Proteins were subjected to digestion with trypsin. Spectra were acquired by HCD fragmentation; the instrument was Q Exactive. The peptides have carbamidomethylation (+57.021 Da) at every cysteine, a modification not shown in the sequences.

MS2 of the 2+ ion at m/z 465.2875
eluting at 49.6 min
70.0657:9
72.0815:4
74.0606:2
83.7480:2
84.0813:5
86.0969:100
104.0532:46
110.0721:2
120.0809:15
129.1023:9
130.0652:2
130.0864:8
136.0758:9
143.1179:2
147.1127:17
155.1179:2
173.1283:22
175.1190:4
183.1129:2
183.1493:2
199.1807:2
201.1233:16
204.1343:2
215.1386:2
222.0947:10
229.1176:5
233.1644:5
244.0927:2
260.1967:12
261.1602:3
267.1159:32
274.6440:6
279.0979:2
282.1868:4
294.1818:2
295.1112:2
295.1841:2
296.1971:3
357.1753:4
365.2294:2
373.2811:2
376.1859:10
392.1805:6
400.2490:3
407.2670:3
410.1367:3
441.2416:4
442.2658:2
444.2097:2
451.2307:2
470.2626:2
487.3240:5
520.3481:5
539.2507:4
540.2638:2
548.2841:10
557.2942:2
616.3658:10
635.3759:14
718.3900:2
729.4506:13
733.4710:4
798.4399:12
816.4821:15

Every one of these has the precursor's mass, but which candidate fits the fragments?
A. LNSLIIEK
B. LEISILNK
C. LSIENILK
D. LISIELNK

Candidate C: LSIENILK. Matched b and y ions by option: 2 for A, 4 for B, 10 for C and 4 for D.

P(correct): 95%
Peak assignments:
84.0813 → Imm-K-NH3
86.0969 → Imm-L/I
129.1023 → y1-H2O
130.0864 → y1-NH3
147.1127 → y1
173.1283 → a2
183.1129 → b2-H2O
201.1233 → b2
244.0927 → int(EN)
260.1967 → y2
296.1971 → b3-H2O
357.1753 → int(IEN)
365.2294 → y6++
373.2811 → y3
444.2097 → int(SIEN)
470.2626 → int(IENI)
487.3240 → y4
540.2638 → b5-NH3
557.2942 → b5
616.3658 → y5
729.4506 → y6
816.4821 → y7
Likely co-fragmented peptide: MYDLFIK (2+), giving b2 295.1112, y3 407.2670, b3 410.1367, y4 520.3481, y5 635.3759, y6 798.4399